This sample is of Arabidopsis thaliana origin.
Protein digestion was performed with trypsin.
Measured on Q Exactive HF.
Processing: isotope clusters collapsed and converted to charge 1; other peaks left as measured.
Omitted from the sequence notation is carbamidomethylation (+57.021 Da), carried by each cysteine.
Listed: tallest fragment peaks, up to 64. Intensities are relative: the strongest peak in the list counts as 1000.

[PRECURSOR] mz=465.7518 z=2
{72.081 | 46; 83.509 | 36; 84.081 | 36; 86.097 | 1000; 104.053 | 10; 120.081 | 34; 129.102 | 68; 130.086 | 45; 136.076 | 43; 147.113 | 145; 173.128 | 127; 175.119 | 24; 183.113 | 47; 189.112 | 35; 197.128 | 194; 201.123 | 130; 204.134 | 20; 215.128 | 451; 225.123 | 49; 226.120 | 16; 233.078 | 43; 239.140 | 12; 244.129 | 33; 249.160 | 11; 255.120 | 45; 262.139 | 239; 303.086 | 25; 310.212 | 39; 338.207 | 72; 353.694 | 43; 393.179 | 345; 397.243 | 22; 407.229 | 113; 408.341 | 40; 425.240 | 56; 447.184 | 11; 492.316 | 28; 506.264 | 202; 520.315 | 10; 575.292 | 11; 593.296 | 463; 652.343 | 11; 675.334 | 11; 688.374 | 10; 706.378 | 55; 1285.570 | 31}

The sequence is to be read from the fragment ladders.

Precursor at m/z 465.7518 and 2+, hence neutral mass 929.489 Da.

The y-ion series, read from the C-terminus, with a start of 19.018 (water plus a proton):
y1 147.113: +128.095 = K
y2 262.139: +115.026 = D
y3 393.179: +131.040 = M
y4 506.264: +113.085 = L/I
y5 593.296: +87.032 = S
y6 706.378: +113.082 = L/I
Remaining mass between the last y ion and MH+: 224.12 = a gap (residues unknown)

b series, read from the N-terminus, beginning at a proton (1.007):
b(n) 225.123: +224.116 = a gap (residues unknown)
b(n) 338.207: +113.084 = L/I
b(n) 425.240: +87.033 = S

These singly charged ions give only part of the sequence: <gap 224.116>LSLMDK. Read L as L or I.

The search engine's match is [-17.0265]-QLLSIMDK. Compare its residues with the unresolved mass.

224.116 = [-17.0265]-QL (calculated 224.116)
Total: 929.489 Da calculated, 929.489 Da from the precursor.

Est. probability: 0.99
Ion assignments: imm K-17 (84.081), imm L/I (86.097), imm M (104.053), y1-18 (129.102), y1-17 (130.086), y1 (147.113), LS-28 internal (173.128), LS-18 internal (183.113), a2 (197.128), LS internal (201.123), b2 (225.123), y2-18 (244.129), y2 (262.139), a3 (310.212), b3 (338.207), y6^2 (353.694), y3 (393.179), a4 (397.243), b4-18 (407.229), b4 (425.240), y4 (506.264), b5-18 (520.315), y5 (593.296), b6-17 (652.343), y6-18 (688.374), y6 (706.378)